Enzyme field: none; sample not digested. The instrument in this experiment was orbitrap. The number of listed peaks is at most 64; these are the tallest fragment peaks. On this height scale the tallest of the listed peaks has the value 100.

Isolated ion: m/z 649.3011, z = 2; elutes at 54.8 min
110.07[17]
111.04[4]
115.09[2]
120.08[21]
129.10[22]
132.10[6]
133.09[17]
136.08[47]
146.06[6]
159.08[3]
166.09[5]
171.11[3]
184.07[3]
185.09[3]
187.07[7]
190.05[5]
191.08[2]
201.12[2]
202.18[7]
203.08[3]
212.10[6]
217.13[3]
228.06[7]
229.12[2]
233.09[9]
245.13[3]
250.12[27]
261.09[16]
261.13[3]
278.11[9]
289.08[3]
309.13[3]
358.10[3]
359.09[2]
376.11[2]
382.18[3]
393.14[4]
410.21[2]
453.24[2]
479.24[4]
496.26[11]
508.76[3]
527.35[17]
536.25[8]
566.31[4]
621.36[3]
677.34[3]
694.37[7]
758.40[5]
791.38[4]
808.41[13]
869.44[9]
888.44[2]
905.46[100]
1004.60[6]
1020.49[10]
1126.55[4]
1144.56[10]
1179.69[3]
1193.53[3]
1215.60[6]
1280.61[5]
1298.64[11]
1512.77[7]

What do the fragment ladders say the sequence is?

Charge 2+ and m/z 649.3011 put the neutral mass of the precursor at 1296.588 Da.

Take water plus a proton (19.018) as the start and read the y series from the C-terminus:
y1 166.09: +147.07 = F
y3 410.21: +244.12 = tentatively F + P, or L/I + M, order unknown
y4 566.31: +156.10 = R
y5 694.37: +128.06 = Q
y6 808.41: +114.04 = N
y7 905.46: +97.05 = P
y8 1020.49: +115.03 = D
Delta (MH+ - last y): 277.10 = tentatively N + Y, order unknown

Reading the b ions from the N-terminus, with a proton (1.007) as the start:
b2 278.11: +277.10 = tentatively N + Y, order unknown
b3 393.14: +115.03 = D

Partial sequence: {277.10}DPNQR{244.12}F.

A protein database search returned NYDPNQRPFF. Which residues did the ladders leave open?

NY weighs 277.106, for the gap of 277.10.
PF weighs 244.121, for the gap of 244.12.
The peptide's calculated mass is 1296.589 Da.

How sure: 99%
Peaks accounted for: 905.46 [y7], 136.08 [Y immonium], 250.12 [a2], 120.08 [F immonium], 261.09 [b2-NH3], 808.41 [y6], 496.26 [int. PNQR], 1020.49 [y8], 278.11 [b2], 694.37 [y5], 212.10 [int. PN], 166.09 [y1], 393.14 [b3], 566.31 [y4], 791.38 [y6-NH3], 217.13 [int. PF-CO], 245.13 [int. PF], 677.34 [y5-NH3], 410.21 [y3], 376.11 [b3-NH3], 453.24 [y7++], 888.44 [y7-NH3]